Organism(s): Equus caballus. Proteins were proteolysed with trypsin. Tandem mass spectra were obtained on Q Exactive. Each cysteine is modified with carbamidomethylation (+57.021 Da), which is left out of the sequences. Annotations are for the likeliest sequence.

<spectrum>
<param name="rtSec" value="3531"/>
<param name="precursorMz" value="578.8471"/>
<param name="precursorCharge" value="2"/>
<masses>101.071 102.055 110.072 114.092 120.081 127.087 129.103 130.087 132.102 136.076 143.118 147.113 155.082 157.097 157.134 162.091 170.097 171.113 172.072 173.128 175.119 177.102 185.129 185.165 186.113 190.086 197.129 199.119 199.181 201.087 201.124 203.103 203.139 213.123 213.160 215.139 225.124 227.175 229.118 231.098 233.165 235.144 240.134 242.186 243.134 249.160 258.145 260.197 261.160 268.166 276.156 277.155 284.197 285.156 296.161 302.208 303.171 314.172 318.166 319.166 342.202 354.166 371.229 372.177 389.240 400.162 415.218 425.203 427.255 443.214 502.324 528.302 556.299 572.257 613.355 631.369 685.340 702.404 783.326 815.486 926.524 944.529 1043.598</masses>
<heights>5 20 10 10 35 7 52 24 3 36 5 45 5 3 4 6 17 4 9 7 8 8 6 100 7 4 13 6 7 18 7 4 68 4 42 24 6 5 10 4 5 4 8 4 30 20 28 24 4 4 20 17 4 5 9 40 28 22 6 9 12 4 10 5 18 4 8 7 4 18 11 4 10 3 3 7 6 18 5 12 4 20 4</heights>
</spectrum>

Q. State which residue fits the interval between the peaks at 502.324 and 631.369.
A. The two peaks differ by 129.045; this matches glutamate (E), residue mass 129.043.

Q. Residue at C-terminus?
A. The residue is lysine (K).

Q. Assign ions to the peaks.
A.
ion	m/z
y1+	147.113
y2+	260.197
y3+	389.240
y4+	502.324
y5+	631.369
y6+	702.404
y7+	815.486
y8+	944.529
y9+	1043.598
b2+	213.160
b3+	342.202
y1-H2O+	129.103
y1-NH3+	130.087
y2-H2O+	242.186
y3-H2O+	371.229
y5-H2O+	613.355
y8-H2O+	926.524
a2+	185.165
internal-ELA-H2O	296.161
internal-ELA	314.172
internal-ELE-H2O	354.166
internal-ELE	372.177
internal-LAEL	427.255
internal-ELAE	443.214
immonium E	102.055

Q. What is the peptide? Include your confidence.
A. LVELAELELK, 99%